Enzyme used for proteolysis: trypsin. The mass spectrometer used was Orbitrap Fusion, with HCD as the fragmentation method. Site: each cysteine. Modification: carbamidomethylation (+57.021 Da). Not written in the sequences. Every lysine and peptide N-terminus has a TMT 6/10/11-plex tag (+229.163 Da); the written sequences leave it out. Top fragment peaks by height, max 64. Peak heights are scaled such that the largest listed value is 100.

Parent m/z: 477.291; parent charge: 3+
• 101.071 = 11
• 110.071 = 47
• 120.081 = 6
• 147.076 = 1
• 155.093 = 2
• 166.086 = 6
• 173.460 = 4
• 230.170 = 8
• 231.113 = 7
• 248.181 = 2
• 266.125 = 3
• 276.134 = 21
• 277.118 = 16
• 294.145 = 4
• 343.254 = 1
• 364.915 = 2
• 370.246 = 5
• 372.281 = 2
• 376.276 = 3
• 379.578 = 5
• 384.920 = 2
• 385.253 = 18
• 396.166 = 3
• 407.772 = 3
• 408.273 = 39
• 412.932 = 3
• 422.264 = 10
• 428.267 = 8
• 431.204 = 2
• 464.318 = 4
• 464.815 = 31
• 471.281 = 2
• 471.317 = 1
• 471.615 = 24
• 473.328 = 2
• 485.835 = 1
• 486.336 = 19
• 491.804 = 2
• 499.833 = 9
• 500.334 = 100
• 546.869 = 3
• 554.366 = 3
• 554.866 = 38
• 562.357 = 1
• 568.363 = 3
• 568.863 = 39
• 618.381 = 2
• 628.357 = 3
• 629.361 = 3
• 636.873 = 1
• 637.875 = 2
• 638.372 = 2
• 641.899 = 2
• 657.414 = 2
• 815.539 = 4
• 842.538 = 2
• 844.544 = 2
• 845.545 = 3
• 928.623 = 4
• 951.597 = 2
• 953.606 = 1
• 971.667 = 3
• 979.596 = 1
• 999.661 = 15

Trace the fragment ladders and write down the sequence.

For precursor m/z 477.291 and charge 3+: neutral mass 1428.851 Da.

y ladder as read from the C-terminus, with water plus a proton (19.018) as the base:
y1 166.086: +147.068 = F
y2 294.145: +128.059 = Q
y3 431.204: +137.059 = H
End of the y ladder to MH+: 998.65 = a gap (residues unknown)

Starting from a proton (1.007), the b series reads from the N-terminus:
b1 343.254: +342.247 = L/I with the terminal +229.16
b3 815.539: +472.285 = a gap consistent with D + K(+229.16)
b4 928.623: +113.084 = L/I
b5 999.661: +71.038 = A
MH+ minus water minus the last b ion: 412.19 = a gap (residues unknown)

Reading, N- to C-terminus: L[gap 472.285]LAHQF (unresolved stretches are given as masses). L = Leu or Ile.

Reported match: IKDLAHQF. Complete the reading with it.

The gap of 472.285 is K[TMT6plex]D, calculated 472.285.
Whole peptide: calculated 1428.849 Da, measured 1428.851.

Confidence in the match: 99%
Fragment matches:
500.334: b5++
110.071: immonium H
568.863: b6++
408.273: b3++
464.815: b4++
471.615: p-NH3+++
276.134: y2-H2O
277.118: y2-NH3
999.661: b5
101.071: immonium Q
230.170: tag ion
120.081: immonium F
166.086: y1
928.623: b4
815.539: b3
294.145: y2
266.125: int HQ
971.667: a5
431.204: y3
657.414: int KDLA
343.254: b1